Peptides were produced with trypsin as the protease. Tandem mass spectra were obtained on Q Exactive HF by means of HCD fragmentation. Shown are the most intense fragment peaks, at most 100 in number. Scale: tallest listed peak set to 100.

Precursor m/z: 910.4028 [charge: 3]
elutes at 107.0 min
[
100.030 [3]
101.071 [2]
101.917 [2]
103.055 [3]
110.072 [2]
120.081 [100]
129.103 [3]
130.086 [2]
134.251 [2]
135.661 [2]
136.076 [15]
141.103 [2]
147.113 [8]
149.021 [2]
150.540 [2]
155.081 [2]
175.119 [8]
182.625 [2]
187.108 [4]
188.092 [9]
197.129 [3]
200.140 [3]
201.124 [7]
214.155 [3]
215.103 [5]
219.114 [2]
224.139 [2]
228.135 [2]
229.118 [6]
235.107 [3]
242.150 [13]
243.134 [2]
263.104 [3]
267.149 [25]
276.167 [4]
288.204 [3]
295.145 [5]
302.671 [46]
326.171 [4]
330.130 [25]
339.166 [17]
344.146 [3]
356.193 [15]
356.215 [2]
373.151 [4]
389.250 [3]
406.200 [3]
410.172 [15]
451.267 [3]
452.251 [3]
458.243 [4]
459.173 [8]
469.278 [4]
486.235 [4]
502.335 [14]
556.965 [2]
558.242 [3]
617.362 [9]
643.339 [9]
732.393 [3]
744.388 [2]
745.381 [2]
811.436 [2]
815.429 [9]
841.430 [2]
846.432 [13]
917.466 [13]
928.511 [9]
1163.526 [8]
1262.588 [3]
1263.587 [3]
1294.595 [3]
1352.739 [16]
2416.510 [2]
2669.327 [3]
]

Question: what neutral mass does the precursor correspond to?
It comes to 2728.187 Da, via (m/z − 1.00728) × 3.

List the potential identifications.
FFDIGNDHYYYDDFANDDIITR (almost certain)

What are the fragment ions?
y1 (175.119); y2 (276.167); y3 (389.250); y4 (502.335); y5 (617.362); y6 (732.393); y7 (846.432); y8 (917.466); y11 (1294.595); b2 (295.145); b3 (410.172); a2 (267.149); internal-DI-CO (201.124); internal-FA (219.114); internal-DI (229.118); internal-FD-CO (235.107); internal-FD (263.104); internal-DDI (344.146); imm. H (110.072); imm. F (120.081); imm. Y (136.076)

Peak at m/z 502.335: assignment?
m/z 502.335 represents y4, namely the last 4 residues (IITR), charge 1+.